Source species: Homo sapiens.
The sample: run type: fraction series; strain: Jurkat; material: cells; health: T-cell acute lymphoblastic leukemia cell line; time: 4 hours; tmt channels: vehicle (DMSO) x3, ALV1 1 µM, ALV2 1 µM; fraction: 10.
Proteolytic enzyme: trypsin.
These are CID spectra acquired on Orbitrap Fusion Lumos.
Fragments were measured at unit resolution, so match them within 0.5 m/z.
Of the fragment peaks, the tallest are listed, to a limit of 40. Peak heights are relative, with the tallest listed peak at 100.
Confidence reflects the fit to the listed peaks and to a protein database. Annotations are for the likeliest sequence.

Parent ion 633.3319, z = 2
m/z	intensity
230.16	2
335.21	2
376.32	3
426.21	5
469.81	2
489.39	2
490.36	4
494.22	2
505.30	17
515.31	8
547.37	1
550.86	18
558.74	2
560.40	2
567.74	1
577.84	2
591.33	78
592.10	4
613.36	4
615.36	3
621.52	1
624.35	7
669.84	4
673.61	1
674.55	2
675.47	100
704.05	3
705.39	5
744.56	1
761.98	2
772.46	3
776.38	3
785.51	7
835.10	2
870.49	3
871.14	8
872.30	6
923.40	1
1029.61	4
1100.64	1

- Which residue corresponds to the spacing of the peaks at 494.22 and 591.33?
  That is a gap of 97.11, so it matches proline (P) (residue mass 97.05).

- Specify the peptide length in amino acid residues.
  The peptide has 9 residues.

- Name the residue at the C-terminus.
  The residue is phenylalanine (F).

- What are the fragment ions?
  y_4: 494.22
y_5 +P: 591.33
y_7 +GQ: 776.38
b_2 +[+229.1629]-LF: 490.36
b_3 +G: 547.37
b_4 +Q: 675.47
b_5 +P: 772.46
b_7 +PC[+57.0215]: 1029.61
b_8 +A: 1100.64
p-H2O++: 624.35

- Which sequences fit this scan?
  {"[+229.1629]-LFGQPPC[+57.0215]AF": "very high, 99%"}

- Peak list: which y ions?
  y4, y5 and y7.

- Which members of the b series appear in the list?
  b2, b3, b4, b5, b7 and b8.